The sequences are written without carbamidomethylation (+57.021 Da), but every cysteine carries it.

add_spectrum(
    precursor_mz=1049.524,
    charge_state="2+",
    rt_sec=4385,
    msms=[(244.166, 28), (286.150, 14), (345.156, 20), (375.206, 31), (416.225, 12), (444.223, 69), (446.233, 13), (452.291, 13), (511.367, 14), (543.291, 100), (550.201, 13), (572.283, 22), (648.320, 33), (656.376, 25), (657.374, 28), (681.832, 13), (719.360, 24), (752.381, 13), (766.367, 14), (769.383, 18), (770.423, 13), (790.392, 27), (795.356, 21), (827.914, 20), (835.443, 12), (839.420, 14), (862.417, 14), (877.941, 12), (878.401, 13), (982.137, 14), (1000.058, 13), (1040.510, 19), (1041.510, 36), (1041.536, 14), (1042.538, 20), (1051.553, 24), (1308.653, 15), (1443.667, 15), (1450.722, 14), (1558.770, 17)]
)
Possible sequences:
1. GTWVVLQNCHLAASWMPK (confidence 99%)
Mods: only the fixed ones; Calculated mass: 2097.0288 Da; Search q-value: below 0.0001; Residues the ladder does not order: G1-W3, Q7-L11, P17-K18
Peaks accounted for: y2 (244.166), b3 (345.156), y3 (375.206), b4 (444.223), b5 (543.291), y5 (648.320), b6 (656.376), b12-NH3++ (681.832), y6 (719.360), b14++ (769.383), y7 (790.392), y14++ (827.914), b15++ (862.417), parent-H2O++ (1040.510), b11 (1308.653), b13 (1450.722)

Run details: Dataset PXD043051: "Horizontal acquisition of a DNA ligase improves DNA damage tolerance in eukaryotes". Material from Adineta vaga was analysed. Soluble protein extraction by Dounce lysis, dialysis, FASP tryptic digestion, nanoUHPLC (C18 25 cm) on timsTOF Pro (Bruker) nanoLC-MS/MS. Experimental condition: material: whole animal soluble protein extract. The protease here was trypsin. Spectra were acquired on timsTOF Pro.